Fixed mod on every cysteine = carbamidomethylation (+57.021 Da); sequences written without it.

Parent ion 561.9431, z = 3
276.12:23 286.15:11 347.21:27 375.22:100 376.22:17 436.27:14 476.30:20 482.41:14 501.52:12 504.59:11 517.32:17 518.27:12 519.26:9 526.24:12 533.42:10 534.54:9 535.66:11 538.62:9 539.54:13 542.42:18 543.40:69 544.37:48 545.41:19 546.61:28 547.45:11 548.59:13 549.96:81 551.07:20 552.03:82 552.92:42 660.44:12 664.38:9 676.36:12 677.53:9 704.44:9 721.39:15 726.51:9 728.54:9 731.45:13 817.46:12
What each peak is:
  276.12 b2+
  347.21 y3-H2O+
  436.27 y4+
  482.41 b9++
  660.44 b13++
  664.38 y6+
  676.36 b6+
  721.39 y7+
Peptide: QFTTVVADTGDIAAM[+15.9949]K (high)
Modifications: oxidation on M15
Chemical formula: C72H118N18O26S
Monoisotopic mass: 1682.8185 Da
Mass error: -6.6 ppm
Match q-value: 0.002
Stretches of unproven order: Q1-F2, T3-V6, A7-T9, D11-I12, A14-K16

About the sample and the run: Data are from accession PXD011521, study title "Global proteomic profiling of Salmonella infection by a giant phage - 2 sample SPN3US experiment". Peptides were produced with trypsin as the protease. Mass spectrometer: LTQ Orbitrap Velos. The fragment scans are low resolution (about ±0.5 m/z).